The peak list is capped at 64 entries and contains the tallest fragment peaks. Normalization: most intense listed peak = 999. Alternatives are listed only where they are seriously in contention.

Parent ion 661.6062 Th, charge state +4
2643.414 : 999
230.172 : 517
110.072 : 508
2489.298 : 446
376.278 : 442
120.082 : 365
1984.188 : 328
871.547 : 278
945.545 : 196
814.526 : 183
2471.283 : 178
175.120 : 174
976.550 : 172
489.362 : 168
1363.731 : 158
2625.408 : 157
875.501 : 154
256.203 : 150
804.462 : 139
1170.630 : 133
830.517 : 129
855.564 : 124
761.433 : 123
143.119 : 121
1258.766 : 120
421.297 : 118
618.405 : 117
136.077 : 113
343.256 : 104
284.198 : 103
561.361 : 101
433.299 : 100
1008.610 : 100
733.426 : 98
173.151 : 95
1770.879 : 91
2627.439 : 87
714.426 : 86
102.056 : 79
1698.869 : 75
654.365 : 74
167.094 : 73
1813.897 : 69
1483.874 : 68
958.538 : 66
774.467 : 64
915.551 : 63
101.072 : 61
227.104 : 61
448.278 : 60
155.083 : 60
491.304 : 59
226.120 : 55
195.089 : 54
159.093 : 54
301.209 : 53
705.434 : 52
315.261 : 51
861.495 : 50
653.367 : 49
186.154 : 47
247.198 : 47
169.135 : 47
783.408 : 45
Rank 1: [TMT6plex]-K[TMT6plex]QDDFAAEVAAQVAAAQK[TMT6plex]G with a calcium ion in place of two protons (+37.947 Da); the site is not settled (confidence 0.40)
Observed mass: 2642.396 Da
Fragment annotation: {"101.072": "imm Q", "120.082": "imm F", "230.172": "whole tag", "433.299": "y2", "561.361": "y3", "774.467": "y6", "830.517": "b3", "945.545": "b4", "1698.869": "y15", "1770.879": "b12", "1813.897": "y16", "2643.414": "parent"}

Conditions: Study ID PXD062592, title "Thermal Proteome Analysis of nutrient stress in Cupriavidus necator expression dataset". The sample was prepared from Cupriavidus necator H16. Recorded for this sample: strain: H16; material: cells. Digestion enzyme: trypsin. The mass spectrometer used for acquisition was Q Exactive. These are deconvoluted peaks, so an ion of higher charge, the precursor included, can appear at its 1+ m/z.